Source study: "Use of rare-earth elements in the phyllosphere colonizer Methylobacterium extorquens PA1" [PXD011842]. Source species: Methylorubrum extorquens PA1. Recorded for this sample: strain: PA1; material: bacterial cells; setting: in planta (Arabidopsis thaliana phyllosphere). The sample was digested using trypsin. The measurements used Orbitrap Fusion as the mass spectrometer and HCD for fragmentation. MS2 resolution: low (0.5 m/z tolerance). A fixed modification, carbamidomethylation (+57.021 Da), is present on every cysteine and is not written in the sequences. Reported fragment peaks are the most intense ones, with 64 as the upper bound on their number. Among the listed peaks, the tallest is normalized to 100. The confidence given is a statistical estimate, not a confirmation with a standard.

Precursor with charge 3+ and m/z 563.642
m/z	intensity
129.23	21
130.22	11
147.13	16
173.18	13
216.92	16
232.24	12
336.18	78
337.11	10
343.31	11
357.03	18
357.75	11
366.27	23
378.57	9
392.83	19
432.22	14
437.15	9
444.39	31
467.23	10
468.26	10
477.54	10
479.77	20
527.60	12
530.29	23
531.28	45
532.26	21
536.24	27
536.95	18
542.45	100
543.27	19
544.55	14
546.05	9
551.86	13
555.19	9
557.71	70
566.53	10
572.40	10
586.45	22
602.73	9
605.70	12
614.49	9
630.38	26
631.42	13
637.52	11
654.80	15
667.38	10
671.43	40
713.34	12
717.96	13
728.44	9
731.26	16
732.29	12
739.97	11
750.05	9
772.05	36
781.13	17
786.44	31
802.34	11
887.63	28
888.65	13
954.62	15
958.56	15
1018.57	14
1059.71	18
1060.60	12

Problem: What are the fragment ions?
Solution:
147.13  y1 +K
572.40  y5
671.43  y6 +V
336.18  y6^2
786.44  y7 +D
887.63  y8 +T
444.39  y8^2
958.56  y9 +A
479.77  y9^2
1059.71  y10 +T
530.29  y10^2
432.22  b4
531.28  b5 +V
630.38  b6 +V
366.27  b7^2 +T
802.34  b8 +A
1018.57  b10 +TD
637.52  b12^2 +VR
772.05  b15^2 +PAT
713.34  b7-H2O
392.83  b8-H2O^2
557.71  p-H2O^3
532.26  b5 isotope
631.42  b6 isotope
888.65  y8 isotope
1060.60  y10 isotope

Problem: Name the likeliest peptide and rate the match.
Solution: RM(ox)GAVVTATDVRPATK
Assignment confidence: 99%

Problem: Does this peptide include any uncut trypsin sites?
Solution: 1, after R1.

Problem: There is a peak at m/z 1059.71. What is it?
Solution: Ion: y10. m/z: 1059.71. Corresponds to the last 10 residues (TATDVRPATK), charge 1+.

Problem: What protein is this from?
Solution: NAD(P) transhydrogenase subunit alpha part 1 (BK022_05945, A0A1S1P313), residues 188 to 203 (not unique: other genes encoding it, 1).